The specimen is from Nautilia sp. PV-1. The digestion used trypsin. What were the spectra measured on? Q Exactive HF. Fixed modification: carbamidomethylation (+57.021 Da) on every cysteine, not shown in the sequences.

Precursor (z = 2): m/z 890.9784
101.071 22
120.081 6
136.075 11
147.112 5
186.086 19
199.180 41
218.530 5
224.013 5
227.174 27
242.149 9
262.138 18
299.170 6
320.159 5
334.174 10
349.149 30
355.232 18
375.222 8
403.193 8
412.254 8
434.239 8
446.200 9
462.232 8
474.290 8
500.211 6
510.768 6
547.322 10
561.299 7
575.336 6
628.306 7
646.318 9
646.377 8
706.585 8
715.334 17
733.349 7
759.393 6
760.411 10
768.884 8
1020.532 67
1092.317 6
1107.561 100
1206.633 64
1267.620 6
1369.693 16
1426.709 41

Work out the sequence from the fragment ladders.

With a charge of 2+, the precursor at m/z 890.9784 amounts to 1779.942 Da as a neutral molecule.

y ions, from the C-terminus, starting at water plus a proton (19.018):
y1 147.112: +128.094 = K
y2 262.138: +115.026 = D
y3 375.222: +113.084 = L/I
y4 474.290: +99.068 = V
y5 575.336: +101.046 = T
y6 646.377: +71.041 = A
y7 760.411: +114.034 = N
y9 1020.532: +260.121 = a gap, perhaps L/I + M(+15.99), or P + Y
y10 1107.561: +87.029 = S
y11 1206.633: +99.072 = V
y12 1369.693: +163.060 = Y
y13 1426.709: +57.016 = G
MH+ exceeds the last y ion by 354.24, corresponding to an open gap

The b ions, taken from the N-terminus, build up from a proton (1.007):
b2 227.174: +226.167 = a gap consistent with L/I + L/I
b3 355.232: +128.058 = Q
b4 412.254: +57.022 = G

Putting the steps together: <gap 226.167>QGYVS<gap 260.121>NATVLDK. This is not a full sequence. Leu and Ile weigh the same, so both are written L.

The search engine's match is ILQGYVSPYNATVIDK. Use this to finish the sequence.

- IL: calculated 226.168, observed 226.167
- PY: calculated 260.116, observed 260.121
The peptide's calculated mass is 1779.941 Da.

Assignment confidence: 0.99
Peaks accounted for: 1107.561: y10; 1020.532: y9; 1206.633: y11; 199.180: a2; 1426.709: y13; 349.149: int(QGY); 227.174: b2; 101.071: imm. Q; 186.086: int(QG); 262.138: y2; 355.232: b3; 1369.693: y12; 136.075: imm. Y; 760.411: y7; 646.318: int(PYNATV); 446.200: int(PYNA); 242.149: int(LQ); 646.377: y6; 462.232: int(LQGY); 412.254: b4; 768.884: y14-H2O++; 375.222: y3; 474.290: y4; 575.336: y5; 510.768: y9++; 299.170: int(LQG); 320.159: int(GYV); 147.112: y1